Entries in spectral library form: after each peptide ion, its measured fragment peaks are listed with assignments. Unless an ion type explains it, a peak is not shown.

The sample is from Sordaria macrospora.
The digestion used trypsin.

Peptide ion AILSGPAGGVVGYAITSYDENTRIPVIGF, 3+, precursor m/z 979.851
223.107=45 y2
298.212=17 b3
310.212=40 int. IPV
336.191=53 y3
367.234=13 b4-H2O
532.312=100 y5
645.399=19 y6
823.467=36 b10
922.532=41 b11
1016.585=17 y9
1142.619=33 b13
1145.632=14 y10
1213.662=53 b14
1260.656=48 y11
1423.719=22 y12
1510.754=28 y13
1611.791=35 y14
Chance of being right: 0.99

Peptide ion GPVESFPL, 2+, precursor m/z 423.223
70.066=100 imm P
72.081=5 imm V
86.097=13 imm L/I
120.081=12 imm F
127.087=6 a2
132.102=2 y1
155.081=12 b2
169.133=10 int. PV-CO
197.128=4 int. PV
226.154=3 a3
229.154=63 y2
254.149=3 b3
326.171=6 int. PVE
355.197=1 a4
383.192=5 b4
413.203=1 int. PVES
470.228=2 b5
589.293=2 a6
599.283=3 b6-H2O
617.292=4 b6
Chance of being right: 0.99

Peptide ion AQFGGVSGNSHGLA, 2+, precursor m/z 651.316
120.081=15 imm F
159.113=21 int. VS-CO
183.076=44 b2-NH3
187.107=10 int. VS
200.103=100 b2
262.118=10 int. FGG
301.151=8 int. GGVS
347.170=7 b3
397.221=15 y4
484.252=7 y5
655.316=16 y7
742.349=47 y8
841.408=7 y9
898.436=20 y10
955.461=48 y11
1102.525=60 y12
Chance of being right: 0.99

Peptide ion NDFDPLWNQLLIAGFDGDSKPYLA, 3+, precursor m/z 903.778
202.081=17 a2
203.139=22 y2
216.135=22 int. SK
230.077=72 b2
233.128=33 int. PY-CO
243.109=29 int. NQ
261.124=61 int. PY
356.194=24 int. NQL
374.209=42 int. PYL
377.144=46 b3
391.162=21 int. AGFD
463.254=76 y4
469.278=19 int. NQLL
492.173=79 b4
591.350=19 y5
639.324=32 int. PLWNQ
678.378=49 y6
702.306=40 b6
752.407=44 int. PLWNQL
850.431=58 y8
888.393=74 b7
965.462=61 y9
1112.513=21 y10
1130.493=81 b9
1151.529=34 y11-H2O
1169.553=71 y11
1226.540=19 b10-NH3
1240.570=52 y12
1243.583=100 b10
1339.623=26 b11-NH3
1356.633=28 b11
1357.646=35 b11 iso1
Chance of being right: 0.99

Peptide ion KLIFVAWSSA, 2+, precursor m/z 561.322
84.081=58 imm K-NH3
86.097=93 imm L/I
120.081=30 imm F
147.076=16 int. SS-CO
159.076=21 y2-H2O
159.092=73 imm W
175.071=43 int. SS
177.087=100 y2
246.107=16 y3-H2O
258.123=27 int. AW
261.160=13 int. IF
264.118=25 y3
337.259=13 b3-H2O
355.269=19 b3
431.266=13 int. IFVA
502.338=15 b4
601.406=44 b5
672.446=60 b6
858.517=20 b7
927.538=13 b8-H2O
945.544=12 b8
Chance of being right: 0.99

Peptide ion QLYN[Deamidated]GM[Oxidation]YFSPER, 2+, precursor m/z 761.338
136.076=93 imm Y
175.119=38 y1
205.064=19 int. GM[Oxidation]
214.155=79 a2
224.139=47 b2-H2O
225.123=10 b2-NH3
242.150=33 b2
320.091=20 int. N[Deamidated]GM[Oxidation]
336.118=11 int. YN[Deamidated]G
387.207=17 b3-H2O
401.214=56 y3
405.214=19 b3
483.155=12 int. YN[Deamidated]GM[Oxidation]
488.247=79 y4
502.232=40 b4-H2O
635.316=56 y5
640.768=15 y10++
707.269=11 b6-NH3
752.333=27 parent-H2O++
798.382=62 y6
938.438=77 y8-CH4SO
945.412=15 y7
1002.434=50 y8
1053.464=91 y9-CH4SO
1117.462=87 y9
1216.527=100 y10-CH4SO
1280.518=70 y10
Chance of being right: 0.99